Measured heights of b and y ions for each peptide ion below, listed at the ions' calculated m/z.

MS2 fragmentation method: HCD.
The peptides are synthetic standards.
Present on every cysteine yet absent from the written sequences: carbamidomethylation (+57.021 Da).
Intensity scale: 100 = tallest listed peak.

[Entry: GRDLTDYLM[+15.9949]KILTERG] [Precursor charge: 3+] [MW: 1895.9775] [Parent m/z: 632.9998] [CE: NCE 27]
           m/z    intensidade     atribuição
       232.140             10             y2
       408.751             26           y7++
       411.193             10           b7++
       462.231             35             y4
       467.735             14           b8++
       482.268             35           y8++
       538.810              8           y9++
       541.253              9           b9++
       575.315            100             y5
       605.300             12          b10++
       620.342             86          y10++
       658.315             79             b6
       661.842             69          b11++
       688.399             90             y6
       718.384             13          b12++
       728.379              9          y12++
       816.494             52             y7
       821.379             43             b7
       842.435              9          y14++
       934.463             49             b8
       963.529             16             y8
      1081.498             38             b9

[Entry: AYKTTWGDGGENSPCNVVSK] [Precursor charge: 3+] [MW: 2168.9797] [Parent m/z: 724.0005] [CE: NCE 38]
           m/z    intensidade     atribuição
       147.113             40             y1
       234.145             84             y2
       235.108              9             b2
       333.213             42             y3
       363.203              4             b3
       402.208             63           y7++
       432.282             14             y4
       464.250             17             b4
       546.325             25             y5
       565.298              9             b5
       706.355             34             y6
       751.377             12             b6
       803.408            100             y7
       808.399              3             b7
       890.440             25             y8
       923.426              3             b8
       980.447              3             b9
      1004.483             16             y9
      1166.511              5            b11

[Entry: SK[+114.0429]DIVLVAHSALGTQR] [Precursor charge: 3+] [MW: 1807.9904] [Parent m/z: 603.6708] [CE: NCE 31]
           m/z    intensidade     atribuição
       175.119              5             y1
       329.182              4           b5++
       330.177             16             b2
       385.724              2           b6++
       404.225              1             y3
       435.233             26           y8++
       445.204             12             b3
       461.247             15             y4
       470.752             18           y9++
       520.286             13          y10++
       539.306              4           b9++
       558.288              7             b4
       574.331             15             y5
       576.828             26          y11++
       582.822              2          b10++
       618.341              3          b11++
       626.362             39          y12++
       645.368             24             y6
       657.357              9             b5
       682.904             27          y13++
       703.394              2          b13++
       732.400             64             y7
       740.418            100          y14++
       770.441             10             b6
       869.459             38             y8
       940.496             40             y9
      1039.564             14            y10
      1152.648              7            y11
      1251.717              2            y12

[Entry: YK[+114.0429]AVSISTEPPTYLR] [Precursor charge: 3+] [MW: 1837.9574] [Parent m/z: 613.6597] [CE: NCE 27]
           m/z    intensidade     atribuição
       136.074              1         imm(Y)
       175.119              2             y1
       288.203              1             y2
       325.187              7           y5++
       373.713             78           y6++
       388.719              3           b6++
       406.208              3             b2
       432.235              2           b7++
       451.266              2             y3
       477.246              2             b3
       552.314              2             y4
       576.314              6             b4
       649.367             26             y5
       663.346             15             b5
       746.420            100             y6
       776.430             14             b6
       863.462              6             b7
       875.462              7             y7
       964.510              3             b8
       976.510              4             y8
      1063.542              3             y9
      1093.552              6             b9

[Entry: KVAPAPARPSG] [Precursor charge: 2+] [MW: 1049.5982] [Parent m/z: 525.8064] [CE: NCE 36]
           m/z    intensidade     atribuição
       228.171              5             b2
       260.124              2             y3
       292.661              7           y6++
       299.208             12             b3
       328.180              1           y7++
       376.706              8           y8++
       412.225              3           y9++
       487.262              2             y5
       584.315             31             y6
       655.352             15             y7
       752.405            100             y8
       823.442             80             y9
       922.510             22            y10

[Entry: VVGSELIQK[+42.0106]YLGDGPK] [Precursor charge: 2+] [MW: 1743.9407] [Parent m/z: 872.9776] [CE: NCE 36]
           m/z    intensidade     atribuição
       147.113              4             y1
       199.144             35             b2
       244.166             15             y2
       256.166             12             b3
       301.187            100             y3
       343.198              5             b4
       416.214             17             y4
       472.240              6             b5
       473.235             74             y5
       585.324             10             b6
       586.320             47             y6
       749.383             71             y7
       919.488             52             y8
      1047.547             51             y9
      1160.631             43            y10
      1273.715             20            y11
      1402.758              6            y12
      1489.790              1            y13
      1546.811             14            y14

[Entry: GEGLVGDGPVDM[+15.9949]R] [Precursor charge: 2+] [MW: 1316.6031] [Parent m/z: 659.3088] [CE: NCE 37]
           m/z    intensidade     atribuição
       175.119              9             y1
       187.071             44             b2
       244.093            100             b3
       322.154             39             y2
       345.666              1           y6++
       357.177             18             b4
       437.181              6             y3
       456.245              2             b5
       536.250              1             y4
       633.302              8             y5
       690.324             38             y6
       805.351              6             y7
       862.372             37             y8
       961.441             14             y9

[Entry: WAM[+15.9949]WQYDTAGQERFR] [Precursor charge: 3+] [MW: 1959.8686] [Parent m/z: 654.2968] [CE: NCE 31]
           m/z    intensidade     atribuição
       175.119              9             y1
       239.648              2           y3++
       258.124             13             b2
       405.159             19             b3
       478.288              7             y3
       482.752             62           y8++
       540.265             17           y9++
       621.797             62          y10++
       685.826             58          y11++
       778.866            100          y12++
       852.383             39          y13++
       887.902             37          y14++
       964.496              8             y8

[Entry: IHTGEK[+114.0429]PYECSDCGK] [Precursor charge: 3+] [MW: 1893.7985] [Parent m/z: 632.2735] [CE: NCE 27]
           m/z    intensidade     atribuição
       147.113             21             y1
       204.134             18             y2
       251.150            100             b2
       364.165             32             y3
       390.704             21           b6++
       439.230             14           b7++
       520.762             30           b8++
       558.210             65           y9++
       566.224             18             y5
       585.283             17           b9++
       679.279             27          y10++
       726.255             65             y6
       780.400             40             b6
       822.835             75          y13++
       855.297             52             y7
      1018.360             28             y8
      1115.413             83             y9